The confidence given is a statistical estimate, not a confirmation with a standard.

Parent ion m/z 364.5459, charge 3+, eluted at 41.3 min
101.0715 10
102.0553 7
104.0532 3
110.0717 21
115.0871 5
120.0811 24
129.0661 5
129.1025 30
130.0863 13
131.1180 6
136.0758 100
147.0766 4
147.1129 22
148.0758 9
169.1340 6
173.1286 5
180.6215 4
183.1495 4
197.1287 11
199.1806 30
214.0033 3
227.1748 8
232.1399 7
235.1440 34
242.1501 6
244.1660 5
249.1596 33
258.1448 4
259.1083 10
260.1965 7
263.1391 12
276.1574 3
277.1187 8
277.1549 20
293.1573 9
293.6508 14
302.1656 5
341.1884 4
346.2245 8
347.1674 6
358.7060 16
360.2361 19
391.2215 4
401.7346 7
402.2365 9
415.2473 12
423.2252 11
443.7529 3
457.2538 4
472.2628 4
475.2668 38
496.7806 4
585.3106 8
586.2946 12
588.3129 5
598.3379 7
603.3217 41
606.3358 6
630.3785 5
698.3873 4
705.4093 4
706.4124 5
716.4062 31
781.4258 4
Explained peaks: 147.1129: y1; 360.2361: y3; 180.6215: y3++; 475.2668: y4; 603.3217: y5; 302.1656: y5++; 716.4062: y6; 358.7060: y6++; 415.2473: y7++; 496.7806: y8++; 263.1391: b2; 129.1025: y1-H2O; 130.0863: y1-NH3; 457.2538: y4-H2O; 585.3106: y5-H2O; 586.2946: y5-NH3; 293.1573: y5-H2O++; 293.6508: y5-NH3++; 235.1440: a2; 199.1806: LL-CO internal; 227.1748: LL internal; 242.1501: LQ internal; 249.1596: YL-CO internal; 277.1549: YL internal; 101.0715: immonium Q; 136.0758: immonium Y
Top candidate: VYLLQDGRK
Probability: 99%
PTMs: none
Chemical formula: C49H82N14O14
Calculated monoisotopic mass: 1090.6135 Da
Explained intensity: 68%
Backbone bonds with an ion: 7 of 8
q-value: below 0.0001

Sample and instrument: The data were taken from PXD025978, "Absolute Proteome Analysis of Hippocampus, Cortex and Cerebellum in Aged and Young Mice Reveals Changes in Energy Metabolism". organism=Mus musculus. Experimental condition: strain: C57BL/10J; extract: SDS lysate, MED FASP LysC and trypsin digest. Proteolysis was carried out with trypsin. Measured on Q Exactive HF (HCD).